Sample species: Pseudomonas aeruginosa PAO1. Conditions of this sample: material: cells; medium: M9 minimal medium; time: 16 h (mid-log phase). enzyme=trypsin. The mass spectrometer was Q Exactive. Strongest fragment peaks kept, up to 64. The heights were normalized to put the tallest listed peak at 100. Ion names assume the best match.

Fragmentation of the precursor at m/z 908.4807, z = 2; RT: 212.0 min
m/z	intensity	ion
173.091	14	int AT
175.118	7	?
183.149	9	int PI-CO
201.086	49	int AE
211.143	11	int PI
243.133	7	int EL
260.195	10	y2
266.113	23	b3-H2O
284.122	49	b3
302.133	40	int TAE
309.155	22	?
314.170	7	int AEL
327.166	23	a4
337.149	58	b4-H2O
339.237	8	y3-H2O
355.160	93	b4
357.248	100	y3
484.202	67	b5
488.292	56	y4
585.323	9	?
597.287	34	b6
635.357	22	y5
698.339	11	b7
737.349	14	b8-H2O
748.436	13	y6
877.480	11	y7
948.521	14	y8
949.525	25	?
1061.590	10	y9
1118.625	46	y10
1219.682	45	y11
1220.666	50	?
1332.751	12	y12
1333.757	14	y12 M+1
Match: [-17.0265]-QATAELTGLAELFMPIK
Est. probability: 0.99
Other candidates: none close
Mods: cyclisation to pyroglutamate on the N-terminus; Chemical formula: C83H134N18O25S; Calculated monoisotopic mass: 1814.9488 Da; Precursor error: -1.1 ppm; Intensity explained: 88%; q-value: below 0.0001; Source protein: RNA polymerase sigma factor RpoD (rpoD, P26480); Organism: Pseudomonas aeruginosa; Measured neutral mass: 1814.947 Da